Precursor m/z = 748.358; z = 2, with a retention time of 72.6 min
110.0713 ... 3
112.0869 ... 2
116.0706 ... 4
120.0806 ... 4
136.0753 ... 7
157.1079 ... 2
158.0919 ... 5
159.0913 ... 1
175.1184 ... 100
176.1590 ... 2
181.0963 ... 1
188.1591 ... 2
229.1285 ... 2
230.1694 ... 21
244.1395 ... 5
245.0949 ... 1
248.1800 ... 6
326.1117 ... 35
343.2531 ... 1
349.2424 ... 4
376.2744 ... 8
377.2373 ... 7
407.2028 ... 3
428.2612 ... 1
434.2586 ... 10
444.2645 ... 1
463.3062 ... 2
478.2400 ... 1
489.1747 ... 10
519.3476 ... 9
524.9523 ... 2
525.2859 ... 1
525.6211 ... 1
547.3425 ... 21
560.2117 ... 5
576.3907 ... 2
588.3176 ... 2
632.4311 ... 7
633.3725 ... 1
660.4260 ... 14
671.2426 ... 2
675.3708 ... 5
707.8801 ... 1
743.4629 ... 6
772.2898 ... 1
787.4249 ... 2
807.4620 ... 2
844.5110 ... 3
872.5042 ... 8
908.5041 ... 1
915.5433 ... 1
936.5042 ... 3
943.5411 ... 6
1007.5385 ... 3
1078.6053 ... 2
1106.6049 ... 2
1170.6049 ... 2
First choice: (tmt)-FGLIM(ox)EAYC(triox)R (confidence 0.90)
Molecular formula: C62[13C]4H103N14[15N]O20S2; Monoisotopic mass: 1494.7050 Da; Share of listed intensity explained: 82%; Bond coverage: 9 of 9; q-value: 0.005; Residues the ladder does not order: none
Annotated peaks:
110.0713 ... 3 [none]
112.0869 ... 2 [Imm-R-NH3]
116.0706 ... 4 [none]
120.0806 ... 4 [Imm-F]
136.0753 ... 7 [Imm-Y]
157.1079 ... 2 [y1-H2O]
158.0919 ... 5 [y1-NH3]
159.0913 ... 1 [none]
175.1184 ... 100 [y1]
176.1590 ... 2 [none]
181.0963 ... 1 [none]
188.1591 ... 2 [none]
229.1285 ... 2 [none]
230.1694 ... 21 [cleaved tag]
244.1395 ... 5 [none]
245.0949 ... 1 [none]
248.1800 ... 6 [none]
326.1117 ... 35 [y2]
343.2531 ... 1 [none]
349.2424 ... 4 [a1]
376.2744 ... 8 [none]
377.2373 ... 7 [b1]
407.2028 ... 3 [none]
428.2612 ... 1 [none]
434.2586 ... 10 [b2]
444.2645 ... 1 [none]
463.3062 ... 2 [none]
478.2400 ... 1 [none]
489.1747 ... 10 [y3]
519.3476 ... 9 [a3]
524.9523 ... 2 [none]
525.2859 ... 1 [none]
525.6211 ... 1 [none]
547.3425 ... 21 [b3]
560.2117 ... 5 [y4]
576.3907 ... 2 [none]
588.3176 ... 2 [none]
632.4311 ... 7 [a4]
633.3725 ... 1 [none]
660.4260 ... 14 [b4]
671.2426 ... 2 [y5-H2O]
675.3708 ... 5 [none]
707.8801 ... 1 [none]
743.4629 ... 6 [b5-CH4SO]
772.2898 ... 1 [y6-CH4SO]
787.4249 ... 2 [none]
807.4620 ... 2 [b5]
844.5110 ... 3 [none]
872.5042 ... 8 [b6-CH4SO]
908.5041 ... 1 [a6]
915.5433 ... 1 [none]
936.5042 ... 3 [b6]
943.5411 ... 6 [b7-CH4SO]
1007.5385 ... 3 [b7]
1078.6053 ... 2 [none]
1106.6049 ... 2 [b8-CH4SO]
1170.6049 ... 2 [b8]

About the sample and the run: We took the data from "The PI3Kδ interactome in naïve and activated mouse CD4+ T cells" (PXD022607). Source organism: Mus musculus. Sample details: material: CD4+ T cell blasts; extract: streptavidin affinity purification; mixed: p110δ-AviTag vs control pull-down, unstimulated vs TCR-stimulated. Peptides were generated by digestion with trypsin. Run on Q Exactive Plus, fragmented with HCD.